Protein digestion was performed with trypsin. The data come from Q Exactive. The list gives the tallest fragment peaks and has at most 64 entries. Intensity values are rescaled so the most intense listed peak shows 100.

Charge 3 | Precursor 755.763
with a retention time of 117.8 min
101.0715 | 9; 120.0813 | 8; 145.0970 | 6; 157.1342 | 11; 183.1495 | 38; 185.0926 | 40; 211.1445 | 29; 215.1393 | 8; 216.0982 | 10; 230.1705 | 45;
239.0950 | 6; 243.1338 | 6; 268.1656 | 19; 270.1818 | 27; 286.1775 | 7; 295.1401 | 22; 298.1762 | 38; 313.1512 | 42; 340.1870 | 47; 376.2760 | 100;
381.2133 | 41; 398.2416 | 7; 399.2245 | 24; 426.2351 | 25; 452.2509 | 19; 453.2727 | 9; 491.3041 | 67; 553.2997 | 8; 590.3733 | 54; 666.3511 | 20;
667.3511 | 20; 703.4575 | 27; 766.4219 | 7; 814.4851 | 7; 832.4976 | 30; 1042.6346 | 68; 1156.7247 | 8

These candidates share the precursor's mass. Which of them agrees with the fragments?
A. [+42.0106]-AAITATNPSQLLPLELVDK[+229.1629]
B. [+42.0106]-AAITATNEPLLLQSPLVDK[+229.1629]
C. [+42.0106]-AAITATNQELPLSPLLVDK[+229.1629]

A
For the b and y ions, the match counts are 9 for A, 7 for B and 7 for C.

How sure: confident, 99%
Identified fragments: y1 (376.28) | y7 (1042.63) | y2 (491.30) | y3 (590.37) | internal PLE (340.19) | intact tag (230.17) | internal TNP (313.15) | b4-H2O (381.21) | b2 (185.09) | b3 (298.18) | internal LP-CO (183.15) | y5 (832.50) | internal LP (211.14) | y4 (703.46) | a3 (270.18) | internal PSQL (426.24) | b4 (399.22) | internal TNP-H2O (295.14) | internal AIT-H2O (268.17) | b5-H2O (452.25) | internal TN (216.10) | Imm-Q (101.07) | internal LPLE (453.27) | internal IT (215.14) | b6-H2O (553.30) | y5-H2O (814.49) | internal AIT (286.18) | internal LE (243.13)